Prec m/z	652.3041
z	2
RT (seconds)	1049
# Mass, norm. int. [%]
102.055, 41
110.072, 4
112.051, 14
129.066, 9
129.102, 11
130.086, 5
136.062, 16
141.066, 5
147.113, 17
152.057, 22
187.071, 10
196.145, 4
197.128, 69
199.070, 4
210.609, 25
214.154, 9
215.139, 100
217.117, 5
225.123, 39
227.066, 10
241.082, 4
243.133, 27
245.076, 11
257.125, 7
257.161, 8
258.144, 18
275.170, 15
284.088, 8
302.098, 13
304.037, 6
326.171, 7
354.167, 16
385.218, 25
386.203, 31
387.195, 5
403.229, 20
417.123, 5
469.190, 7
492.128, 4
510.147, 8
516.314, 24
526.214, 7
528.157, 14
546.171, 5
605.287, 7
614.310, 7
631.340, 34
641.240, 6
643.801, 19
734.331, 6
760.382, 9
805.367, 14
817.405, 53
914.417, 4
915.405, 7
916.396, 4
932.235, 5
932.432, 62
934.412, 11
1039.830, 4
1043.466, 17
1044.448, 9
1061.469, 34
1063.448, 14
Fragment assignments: {"147.113": "y1 +K", "275.170": "y2 +Q", "403.229": "y3 +Q", "516.314": "y4 +I", "631.340": "y5 +D", "760.382": "y6 +E", "817.405": "y7 +G", "932.432": "y8 +D", "1061.469": "y9 +E", "243.133": "b2 +EL", "129.102": "y1-H2O", "130.086": "y1-NH3", "257.161": "y2-H2O", "258.144": "y2-NH3", "385.218": "y3-H2O", "386.203": "y3-NH3", "614.310": "y5-NH3", "914.417": "y8-H2O", "915.405": "y8-NH3", "1043.466": "y9-H2O", "1044.448": "y9-NH3", "225.123": "b2-H2O", "354.167": "b3-H2O", "469.190": "b4-H2O", "526.214": "b5-H2O", "102.055": "a1", "215.139": "a2", "187.071": "GE internal", "227.066": "ED-H2O internal", "245.076": "ED internal", "257.125": "QQ internal", "284.088": "EDG-H2O internal", "302.098": "EDG internal", "417.123": "DGED internal"}
Best match: ELEDGEDIQQK
Reliability: almost certain
Formula: C53H86N14O24
Error: -0.2 ppm
Explained intensity: 69%
Precursor neutral mass: 1302.594 Da
Order taken from the database: E1-L2

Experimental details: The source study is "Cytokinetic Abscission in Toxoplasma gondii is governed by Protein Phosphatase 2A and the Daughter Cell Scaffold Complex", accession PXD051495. In terms of species, the sample is from Toxoplasma gondii. Peptides were produced with trypsin as the protease. Recorded on Q Exactive HF.